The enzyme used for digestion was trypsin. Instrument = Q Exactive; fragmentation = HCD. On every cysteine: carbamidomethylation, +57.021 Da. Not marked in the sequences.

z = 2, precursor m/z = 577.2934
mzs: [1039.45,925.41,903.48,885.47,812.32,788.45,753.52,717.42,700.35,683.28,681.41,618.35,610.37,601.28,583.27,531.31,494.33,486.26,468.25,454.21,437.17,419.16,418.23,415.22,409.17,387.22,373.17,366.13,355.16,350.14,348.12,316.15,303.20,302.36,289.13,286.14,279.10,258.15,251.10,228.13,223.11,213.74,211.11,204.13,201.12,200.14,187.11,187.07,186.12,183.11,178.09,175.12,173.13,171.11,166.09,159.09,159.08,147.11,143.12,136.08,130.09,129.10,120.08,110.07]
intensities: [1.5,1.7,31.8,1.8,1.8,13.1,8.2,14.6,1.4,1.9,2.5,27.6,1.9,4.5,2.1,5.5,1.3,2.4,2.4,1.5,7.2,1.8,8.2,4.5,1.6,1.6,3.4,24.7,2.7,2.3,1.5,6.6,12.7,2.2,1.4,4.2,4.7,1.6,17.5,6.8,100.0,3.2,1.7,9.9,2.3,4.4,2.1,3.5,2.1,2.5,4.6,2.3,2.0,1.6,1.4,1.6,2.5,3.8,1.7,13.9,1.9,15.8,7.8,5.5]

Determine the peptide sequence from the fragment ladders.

For precursor m/z 577.2934 and charge 2+: neutral mass 1152.572 Da.

Reading the y ions from the C-terminus, with water plus a proton (19.018) as the start:
y1 147.11: +128.09 = K
y2 204.13: +57.02 = G
y3 303.20: +99.07 = V
y4 418.23: +115.03 = D
y5 531.31: +113.08 = L/I
y6 618.35: +87.04 = S
y7 717.42: +99.07 = V
y8 788.45: +71.03 = A
y9 903.48: +115.03 = D
Going from the last y ion to the whole peptide (MH+): 250.10 = a gap that could be S + Y

Start at 1.007 (a proton) and follow the b series from the N-terminus:
b2 251.10: +250.09 = a gap that could be S + Y
b3 366.13: +115.03 = D
b4 437.17: +71.04 = A

The steps fix [250.09]DAVSLDVGK, where a mass stands for residues that they leave open. L stands for leucine or isoleucine, which have the same mass.

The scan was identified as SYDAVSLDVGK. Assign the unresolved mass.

Gap 250.09 -> SY (250.095)
Peptide mass: 1152.566 Da (calculated).

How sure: high
Assigned peaks: 129.10 y1-H2O, 130.09 y1-NH3, 136.08 imm Y, 143.12 internal-AV-CO, 147.11 y1, 159.08 internal-DA-CO, 171.11 internal-AV, 173.13 internal-SL-CO, 183.11 internal-SL-H2O, 186.12 y2-H2O, 187.07 internal-DA, 187.11 y2-NH3, 201.12 internal-SL, 204.13 y2, 223.11 a2, 251.10 b2, 258.15 internal-AVS, 279.10 internal-YD, 286.14 internal-DAV, 303.20 y3, 316.15 internal-SLD, 348.12 b3-H2O, 350.14 internal-YDA, 366.13 b3, 373.17 internal-DAVS, 409.17 a4, 415.22 internal-VSLD, 418.23 y4, 419.16 b4-H2O, 437.17 b4, 531.31 y5, 618.35 y6, 717.42 y7, 788.45 y8, 885.47 y9-H2O, 903.48 y9